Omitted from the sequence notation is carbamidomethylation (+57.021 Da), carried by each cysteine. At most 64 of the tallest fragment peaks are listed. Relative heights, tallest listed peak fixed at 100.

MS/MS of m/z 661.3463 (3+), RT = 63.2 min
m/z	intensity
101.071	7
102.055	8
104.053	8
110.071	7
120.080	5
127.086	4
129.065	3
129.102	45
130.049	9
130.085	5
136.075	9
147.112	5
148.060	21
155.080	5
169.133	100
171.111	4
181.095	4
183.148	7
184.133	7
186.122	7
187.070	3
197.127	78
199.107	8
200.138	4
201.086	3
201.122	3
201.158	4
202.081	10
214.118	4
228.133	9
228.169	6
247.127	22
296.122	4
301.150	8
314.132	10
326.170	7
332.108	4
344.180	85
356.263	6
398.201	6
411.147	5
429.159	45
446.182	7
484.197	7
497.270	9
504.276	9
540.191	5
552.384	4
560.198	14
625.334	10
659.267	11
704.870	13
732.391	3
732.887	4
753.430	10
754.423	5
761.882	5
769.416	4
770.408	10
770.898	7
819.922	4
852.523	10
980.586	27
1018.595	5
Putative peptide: KVKPVSNVQPTDDMVPVE 99%
Chemical formula: C86H144N22O29S | Calculated monoisotopic mass: 1981.0190 Da | Error: -1.0 ppm | Explained intensity: 45% | Backbone bonds with an ion: 9 of 17 | Protein match: DNA-directed RNA polymerase subunit beta' (rpoC, P37871) | Protein positions: 1182-1199 | Protein's organism: Bacillus subtilis | Neutral mass: 1981.017 Da
Annotation:
- Imm-Q, 101.071
- Imm-E, 102.055
- Imm-M, 104.053
- y(1)-H2O+, 130.049
- y(1)+, 148.060
- b(2)+, 228.169
- y(2)+, 247.127
- PTD-H2O internal, 296.122
- VSN internal, 301.150
- PTD internal, 314.132
- y(3)-H2O+, 326.170
- TDD internal, 332.108
- y(3)+, 344.180
- b(3)+, 356.263
- PVSN internal, 398.201
- PTDD internal, 429.159
- PVSNV internal, 497.270
- b(5)+, 552.384
- PTDDM internal, 560.198
- PTDDMV internal, 659.267
- b(13)++, 704.870
- b(14)-NH3++, 761.882
- b(15)++, 819.922
- b(8)+, 852.523
- b(9)+, 980.586

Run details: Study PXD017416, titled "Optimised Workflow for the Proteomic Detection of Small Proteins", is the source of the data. Organism(s): Bacillus subtilis subsp. subtilis str. 168. Experimental condition: strain: 168 trp+; material: cells (intracellular proteins); extract: Lys-C digest; method: Q Exactive, HCD. Fragmented using HCD.